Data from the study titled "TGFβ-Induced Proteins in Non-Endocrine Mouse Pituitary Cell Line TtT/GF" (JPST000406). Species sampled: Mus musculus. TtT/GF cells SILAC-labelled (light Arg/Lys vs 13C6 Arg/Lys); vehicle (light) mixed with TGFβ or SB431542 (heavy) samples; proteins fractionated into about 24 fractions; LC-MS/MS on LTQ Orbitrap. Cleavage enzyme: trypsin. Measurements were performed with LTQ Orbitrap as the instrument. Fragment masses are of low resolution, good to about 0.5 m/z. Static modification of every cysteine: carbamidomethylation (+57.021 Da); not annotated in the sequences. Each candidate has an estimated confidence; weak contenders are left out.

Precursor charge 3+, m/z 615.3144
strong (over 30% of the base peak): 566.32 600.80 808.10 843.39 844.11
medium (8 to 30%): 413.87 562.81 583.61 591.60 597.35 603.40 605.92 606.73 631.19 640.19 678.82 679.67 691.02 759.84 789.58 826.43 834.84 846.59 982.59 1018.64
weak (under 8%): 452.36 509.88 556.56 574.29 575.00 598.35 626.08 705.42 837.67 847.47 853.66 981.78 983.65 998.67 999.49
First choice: SAAPHPGDIGDFINEGLK(+6.02) (confident)
Monoisotopic mass: 1842.9208 Da | Precursor mass error: +0.3 ppm | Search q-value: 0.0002 | Protein match: Cadherin-2 (Cdh2, P15116) | Protein positions: 824-841 | Precursor neutral mass: 1842.921 Da | Order taken from the database: S1-A2, P6-D8, G10-D11, N14-K18
Explained peaks:
* 413.87 = y7²⁺
* 509.88 = b11²⁺
* 556.56 = y10²⁺
* 562.81 = y16³⁺
* 566.32 = y5
* 583.61 = b12²⁺
* 631.19 = b13-H2O²⁺
* 640.19 = b13²⁺
* 679.67 = y6
* 691.02 = y13²⁺
* 759.84 = y14²⁺
* 808.10 = y15²⁺
* 826.43 = y7
* 837.67 = b17-H2O²⁺
* 843.39 = y16²⁺
* 846.59 = b9 or b17²⁺
* 998.67 = y9
* 1018.64 = b11